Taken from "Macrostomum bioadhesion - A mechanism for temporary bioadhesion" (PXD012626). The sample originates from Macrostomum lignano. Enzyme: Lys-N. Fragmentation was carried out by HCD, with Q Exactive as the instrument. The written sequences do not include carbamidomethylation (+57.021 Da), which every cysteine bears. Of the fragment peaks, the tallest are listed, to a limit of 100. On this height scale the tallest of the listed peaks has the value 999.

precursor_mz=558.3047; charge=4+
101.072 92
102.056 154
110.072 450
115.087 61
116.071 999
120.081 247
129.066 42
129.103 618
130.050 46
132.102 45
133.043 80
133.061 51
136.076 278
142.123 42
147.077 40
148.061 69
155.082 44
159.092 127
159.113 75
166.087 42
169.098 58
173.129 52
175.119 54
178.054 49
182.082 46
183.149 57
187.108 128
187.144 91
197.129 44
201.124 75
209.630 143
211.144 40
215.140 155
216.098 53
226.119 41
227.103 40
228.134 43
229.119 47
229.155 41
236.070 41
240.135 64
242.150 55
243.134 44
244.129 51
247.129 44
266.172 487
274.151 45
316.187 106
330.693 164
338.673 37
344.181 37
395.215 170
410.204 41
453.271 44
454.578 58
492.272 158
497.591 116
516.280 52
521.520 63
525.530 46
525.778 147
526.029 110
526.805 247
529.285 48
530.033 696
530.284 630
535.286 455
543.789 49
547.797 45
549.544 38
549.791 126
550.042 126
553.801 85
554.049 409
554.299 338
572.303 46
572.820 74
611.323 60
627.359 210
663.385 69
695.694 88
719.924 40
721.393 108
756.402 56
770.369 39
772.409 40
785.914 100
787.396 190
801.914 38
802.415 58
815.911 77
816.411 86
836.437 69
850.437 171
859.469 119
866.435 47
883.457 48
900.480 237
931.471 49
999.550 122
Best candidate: KNRLDESSRLLEEESRRL, probability 99%
PTMs: none
Calculated mass: 2229.1826 Da
Matched intensity: 27%
Backbone bonds with an ion: 9 of 17
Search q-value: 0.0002
Order not fixed by the main ion series: K1-R3, L4-D5, S7-R9, L11-E12, S15-R17
Fragment ions: {"102.056": "Imm-E", "132.102": "y1", "226.119": "b2-NH3", "266.172": "y4++", "330.693": "y5++", "395.215": "y6++", "492.272": "y12+++", "516.280": "y8++", "529.285": "internal ESRR", "535.286": "y13+++", "543.789": "b9++", "553.801": "precursor-H2O++++", "554.049": "precursor-NH3++++", "554.299": "precursor-NH3++++ M+1", "572.820": "y9++", "611.323": "y15+++", "627.359": "b5", "721.393": "b12++", "756.402": "b6", "785.914": "b13++", "850.437": "b14++"}